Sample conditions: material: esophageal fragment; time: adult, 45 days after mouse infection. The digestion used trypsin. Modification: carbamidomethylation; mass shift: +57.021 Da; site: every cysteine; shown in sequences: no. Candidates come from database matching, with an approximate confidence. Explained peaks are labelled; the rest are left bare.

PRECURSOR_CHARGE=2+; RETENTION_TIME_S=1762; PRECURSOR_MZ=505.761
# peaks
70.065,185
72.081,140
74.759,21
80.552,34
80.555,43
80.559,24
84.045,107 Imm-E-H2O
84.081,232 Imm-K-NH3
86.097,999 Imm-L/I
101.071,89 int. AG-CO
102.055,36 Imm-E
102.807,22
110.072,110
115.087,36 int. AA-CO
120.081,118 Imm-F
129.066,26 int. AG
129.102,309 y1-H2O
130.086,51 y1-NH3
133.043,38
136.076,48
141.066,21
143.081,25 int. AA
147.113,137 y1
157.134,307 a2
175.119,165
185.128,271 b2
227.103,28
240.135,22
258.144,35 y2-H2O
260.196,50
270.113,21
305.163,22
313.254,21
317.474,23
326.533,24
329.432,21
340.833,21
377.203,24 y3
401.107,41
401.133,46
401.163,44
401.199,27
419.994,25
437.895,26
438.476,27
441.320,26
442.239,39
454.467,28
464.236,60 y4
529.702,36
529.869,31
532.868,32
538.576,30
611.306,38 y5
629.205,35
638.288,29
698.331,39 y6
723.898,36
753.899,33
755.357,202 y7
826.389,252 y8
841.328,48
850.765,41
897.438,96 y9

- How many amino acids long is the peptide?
  Its length is 10 residues.

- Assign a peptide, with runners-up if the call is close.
  1. LAAGSFSTEK, 99%

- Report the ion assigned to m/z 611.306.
  For m/z 611.306, the assignment is y5: the last 5 residues (FSTEK), charge 1+.